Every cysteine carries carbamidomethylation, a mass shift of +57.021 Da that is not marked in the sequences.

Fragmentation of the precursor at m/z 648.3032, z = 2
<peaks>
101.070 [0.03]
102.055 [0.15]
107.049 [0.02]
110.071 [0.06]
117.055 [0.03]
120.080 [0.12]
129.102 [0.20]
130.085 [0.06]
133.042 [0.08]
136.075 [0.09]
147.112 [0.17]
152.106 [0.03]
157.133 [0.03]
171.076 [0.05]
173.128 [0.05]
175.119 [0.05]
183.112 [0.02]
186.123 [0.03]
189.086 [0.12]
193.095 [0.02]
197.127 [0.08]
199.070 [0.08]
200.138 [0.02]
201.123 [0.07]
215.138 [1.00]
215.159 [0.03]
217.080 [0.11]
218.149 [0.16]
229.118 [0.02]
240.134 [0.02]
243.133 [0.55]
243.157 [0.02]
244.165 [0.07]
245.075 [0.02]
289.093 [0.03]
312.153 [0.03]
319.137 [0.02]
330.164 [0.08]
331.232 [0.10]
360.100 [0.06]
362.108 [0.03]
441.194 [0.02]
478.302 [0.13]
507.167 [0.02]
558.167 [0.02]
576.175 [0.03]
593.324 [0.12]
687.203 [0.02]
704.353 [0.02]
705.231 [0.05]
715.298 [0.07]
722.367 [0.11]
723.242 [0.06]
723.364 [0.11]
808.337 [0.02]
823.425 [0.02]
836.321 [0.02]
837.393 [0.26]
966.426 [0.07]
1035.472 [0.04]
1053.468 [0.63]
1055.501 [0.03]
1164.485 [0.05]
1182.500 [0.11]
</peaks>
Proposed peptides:
1. LESEN(deam)EDFLAK - almost certain
Mass error: -0.8 ppm | Bond coverage: 10 of 10 | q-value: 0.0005 | Source protein: Myosin-2 heavy chain (mhcA, P08799) | Protein positions: 1788-1798 | Measured neutral mass: 1294.592 Da | Residues whose order the peaks leave open: none
Annotation: 102.055 (immonium E), 120.080 (immonium F), 129.102 (y1-H2O), 130.085 (y1-NH3), 147.112 (y1), 189.086 (int(ES-CO)), 199.070 (int(ES-H2O)), 200.138 (y2-H2O), 201.123 (y2-NH3), 215.138 (a2), 217.080 (int(ES)), 218.149 (y2), 243.133 (b2), 245.075 (int(EN(deam))), 312.153 (b3-H2O), 330.164 (b3), 331.232 (y3), 360.100 (int(N(deam)ED)), 441.194 (b4-H2O), 478.302 (y4), 507.167 (int(N(deam)EDF)), 593.324 (y5), 704.353 (y6-H2O), 722.367 (y6), 837.393 (y7), 966.426 (y8), 1053.468 (y9), 1182.500 (y10)

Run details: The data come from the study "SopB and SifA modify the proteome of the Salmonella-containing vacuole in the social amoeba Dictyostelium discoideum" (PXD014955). Species in the dataset: Dictyostelium discoideum and Salmonella enterica subsp. enterica serovar Typhimurium str. 14028S. The digestion used trypsin. Spectra from Q Exactive, fragmentation method HCD.